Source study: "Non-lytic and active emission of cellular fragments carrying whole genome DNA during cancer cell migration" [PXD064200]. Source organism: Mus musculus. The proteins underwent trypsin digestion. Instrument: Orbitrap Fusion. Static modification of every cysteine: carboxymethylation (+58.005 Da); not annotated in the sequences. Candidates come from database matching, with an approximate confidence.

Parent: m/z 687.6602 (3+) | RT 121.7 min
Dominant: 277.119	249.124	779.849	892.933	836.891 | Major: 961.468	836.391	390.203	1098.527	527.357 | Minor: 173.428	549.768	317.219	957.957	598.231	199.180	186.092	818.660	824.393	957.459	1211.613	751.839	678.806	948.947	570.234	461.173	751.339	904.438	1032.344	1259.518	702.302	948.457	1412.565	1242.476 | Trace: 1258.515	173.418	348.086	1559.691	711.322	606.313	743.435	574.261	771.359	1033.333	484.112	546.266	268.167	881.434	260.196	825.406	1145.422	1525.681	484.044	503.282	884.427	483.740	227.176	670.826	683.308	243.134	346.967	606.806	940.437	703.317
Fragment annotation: [(260.196, "y(2)"), (317.219, "y(3)"), (527.357, "y(5)"), (743.435, "y(7)"), (904.438, "y(8)"), (961.468, "y(9)"), (1098.527, "y(10)"), (549.768, "y(10) 2+"), (1211.613, "y(11)"), (606.313, "y(11) 2+"), (670.826, "y(12) 2+"), (751.339, "y(13) 2+"), (779.849, "y(14) 2+"), (836.391, "y(15) 2+"), (892.933, "y(16) 2+"), (957.459, "y(17) 2+"), (277.119, "b(2)"), (390.203, "b(3)"), (503.282, "b(4)"), (884.427, "y(16)-NH3 2+"), (948.457, "y(17)-H2O 2+"), (703.317, "b(6)-H2O"), (249.124, "a(2)"), (199.180, "int. LL-CO"), (227.176, "int. LL"), (243.134, "int. EL"), (268.167, "int. PLG"), (348.086, "int. GCE"), (461.173, "int. LGCE"), (751.839, "y(13) 2+ isotope"), (836.891, "y(15) 2+ isotope"), (957.957, "y(17) 2+ isotope")]
Possible sequences:
1. FELLGCELHGCSEPLGLK 99%
Elemental formula: C90H141N21O30S2; Calculated mass: 2059.9595 Da; Mass error: -0.3 ppm; Intensity explained: 80%; Bond coverage: 14 of 17; Source protein: Lactadherin (Mfge8, P21956); Protein's organism: Mus musculus; Neutral mass: 2059.959 Da